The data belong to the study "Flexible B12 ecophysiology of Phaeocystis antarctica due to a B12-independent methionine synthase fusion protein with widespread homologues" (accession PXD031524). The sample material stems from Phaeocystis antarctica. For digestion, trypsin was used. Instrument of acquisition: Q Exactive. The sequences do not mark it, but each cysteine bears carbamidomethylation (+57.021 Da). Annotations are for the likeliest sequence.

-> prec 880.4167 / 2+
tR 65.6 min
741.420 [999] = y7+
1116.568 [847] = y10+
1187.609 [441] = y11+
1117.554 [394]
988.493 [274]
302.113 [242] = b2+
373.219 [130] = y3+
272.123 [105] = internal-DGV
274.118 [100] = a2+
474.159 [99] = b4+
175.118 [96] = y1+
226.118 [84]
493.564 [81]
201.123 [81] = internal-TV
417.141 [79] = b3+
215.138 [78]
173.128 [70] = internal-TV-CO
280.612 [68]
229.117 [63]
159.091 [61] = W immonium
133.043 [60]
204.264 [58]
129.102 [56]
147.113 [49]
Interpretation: DWDGVAPYDPATVPTR
Probability: 0.99
PTMs: none; Formula: C79H114N20O26; Theoretical neutral mass: 1758.8213 Da; Mass error: -1.4 ppm; Share of listed intensity explained: 73%; Backbone bonds with an ion: 8 of 15; Protein: Opine dehydrogenase domain-containing protein (PANT1444_LOCUS2690, A0A7S0E2Y2); Residues: 212-227; Residues the ladder does not order: D1-W2, P7-D9, P10-V13, P14-T15